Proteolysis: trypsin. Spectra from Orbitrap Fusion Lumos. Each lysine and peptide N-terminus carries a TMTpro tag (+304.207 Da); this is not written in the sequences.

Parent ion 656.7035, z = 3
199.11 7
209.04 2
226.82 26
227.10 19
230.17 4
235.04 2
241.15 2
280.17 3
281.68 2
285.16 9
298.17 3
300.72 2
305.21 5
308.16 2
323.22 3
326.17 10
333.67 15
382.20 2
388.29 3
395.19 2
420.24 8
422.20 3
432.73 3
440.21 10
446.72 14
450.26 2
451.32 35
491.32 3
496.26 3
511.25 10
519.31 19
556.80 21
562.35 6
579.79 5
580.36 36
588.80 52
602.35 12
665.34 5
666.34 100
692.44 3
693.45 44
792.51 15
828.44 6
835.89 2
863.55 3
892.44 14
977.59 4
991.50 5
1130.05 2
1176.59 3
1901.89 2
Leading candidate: DVM(+15.99)PEVNAVLEK [99%]
Theoretical neutral mass: 1967.0895 Da; Error: -0.4 ppm; Cleavages seen: 10 of 11; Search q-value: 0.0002
Assignments:
199.11	internal PE-CO
227.10	internal PE
281.68	y2-H2O++
285.16	internal VNA
305.21	tag ion
308.16	internal PEV-H2O
326.17	internal PEV
420.24	b1
440.21	internal PEVN
451.32	y1
491.32	a2
511.25	internal PEVNA
519.31	b2
562.35	y2-H2O
580.36	y2
602.35	b3-CH4SO
666.34	b3
693.45	y3
792.51	y4
828.44	b5-CH4SO
863.55	y5
892.44	b5
977.59	y6
991.50	b6
1176.59	b8